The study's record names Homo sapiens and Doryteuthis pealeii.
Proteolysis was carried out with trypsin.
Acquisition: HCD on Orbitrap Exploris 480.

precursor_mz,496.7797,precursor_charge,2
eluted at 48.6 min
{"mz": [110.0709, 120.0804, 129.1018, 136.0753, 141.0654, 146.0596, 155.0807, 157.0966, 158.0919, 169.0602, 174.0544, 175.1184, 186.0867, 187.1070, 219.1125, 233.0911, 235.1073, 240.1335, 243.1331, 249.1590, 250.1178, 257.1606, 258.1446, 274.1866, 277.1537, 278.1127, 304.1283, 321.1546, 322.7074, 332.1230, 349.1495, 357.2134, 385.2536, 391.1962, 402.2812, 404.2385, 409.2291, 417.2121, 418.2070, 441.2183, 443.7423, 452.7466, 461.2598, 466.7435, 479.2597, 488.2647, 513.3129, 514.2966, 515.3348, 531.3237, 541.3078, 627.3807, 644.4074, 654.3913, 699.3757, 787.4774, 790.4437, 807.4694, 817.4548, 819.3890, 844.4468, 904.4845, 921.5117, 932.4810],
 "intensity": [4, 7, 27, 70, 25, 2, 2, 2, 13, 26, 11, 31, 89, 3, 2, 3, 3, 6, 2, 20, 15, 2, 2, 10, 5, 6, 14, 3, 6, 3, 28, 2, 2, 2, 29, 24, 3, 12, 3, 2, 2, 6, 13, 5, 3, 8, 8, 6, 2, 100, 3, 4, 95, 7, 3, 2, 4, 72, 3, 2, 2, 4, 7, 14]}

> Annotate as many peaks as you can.
175.1184 y1 +R, 274.1866 y2 +V, 402.2812 y3 +K, 531.3237 y4 +E, 644.4074 y5 +I, 322.7074 y5 2+, 807.4694 y6 +Y, 404.2385 y6 2+, 921.5117 y7 +N, 461.2598 y7 2+, 186.0867 b2 +AN, 349.1495 b3 +Y, 257.1606 y2-NH3, 385.2536 y3-NH3, 513.3129 y4-H2O, 514.2966 y4-NH3, 627.3807 y5-NH3, 790.4437 y6-NH3, 904.4845 y7-NH3, 452.7466 y7-NH3 2+, 169.0602 b2-NH3, 332.1230 b3-NH3, 158.0919 a2, 321.1546 a3, 488.2647 precursor-NH3 2+, 240.1335 internal EK-H2O, 243.1331 internal IE, 249.1590 internal YI-CO, 250.1178 internal NY-CO, 258.1446 internal EK, 277.1537 internal YI, 278.1127 internal NY, 357.2134 internal EKV, 391.1962 internal NYI, 136.0753 imm Y

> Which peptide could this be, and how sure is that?
ANYIEKVR
Estimated confidence: 0.95

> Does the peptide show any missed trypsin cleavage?
1; cleavage was missed after K6.

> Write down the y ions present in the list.
y1, y2, y3, y4, y5, y6 and y7.

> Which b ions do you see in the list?
b2 and b3.